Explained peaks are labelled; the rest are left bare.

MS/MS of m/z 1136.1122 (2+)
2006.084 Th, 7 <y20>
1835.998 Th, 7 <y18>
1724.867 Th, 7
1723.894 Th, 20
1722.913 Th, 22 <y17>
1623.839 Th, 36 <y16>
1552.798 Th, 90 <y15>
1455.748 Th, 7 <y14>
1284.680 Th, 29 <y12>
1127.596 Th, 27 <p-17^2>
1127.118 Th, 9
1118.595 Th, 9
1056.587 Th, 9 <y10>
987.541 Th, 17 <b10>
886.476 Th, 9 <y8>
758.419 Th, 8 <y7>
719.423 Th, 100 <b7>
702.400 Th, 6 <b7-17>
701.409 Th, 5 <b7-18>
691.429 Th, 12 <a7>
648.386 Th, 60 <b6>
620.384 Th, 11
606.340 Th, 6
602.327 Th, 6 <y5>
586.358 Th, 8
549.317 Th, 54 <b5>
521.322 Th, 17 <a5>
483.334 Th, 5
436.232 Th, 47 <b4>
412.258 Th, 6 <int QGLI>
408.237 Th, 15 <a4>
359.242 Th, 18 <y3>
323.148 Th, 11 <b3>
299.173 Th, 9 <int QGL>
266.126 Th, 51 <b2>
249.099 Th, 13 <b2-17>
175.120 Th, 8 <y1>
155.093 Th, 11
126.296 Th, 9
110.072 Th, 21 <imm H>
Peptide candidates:
- HQGLIVAPGNPMGIQGVQDLAR	very strong, 99%
PTMs: none
Calculated monoisotopic mass: 2270.1954 Da
Precursor error: +6.4 ppm
Share of listed intensity explained: 88%
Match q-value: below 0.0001
From protein: Molybdopterin molybdenumtransferase (moeA, Q726W6)
Position in protein: 495-516
Protein's organism: Nitratidesulfovibrio vulgaris
Order not fixed by the main ion series: H1-Q2, G9-N10, P11-M12, G13-I14, G16-V17, Q18-D19, L20-A21

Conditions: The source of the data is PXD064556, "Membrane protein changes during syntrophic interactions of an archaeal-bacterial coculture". Organisms in this study: Nitratidesulfovibrio vulgaris str. Hildenborough and Methanococcus maripaludis S2. The sample: material: whole cells; medium: CCMA medium, anaerobic, 37 °C; time: stationary phase. Digestion enzyme: trypsin. Spectra were acquired by HCD fragmentation; the instrument was Orbitrap Exploris 480.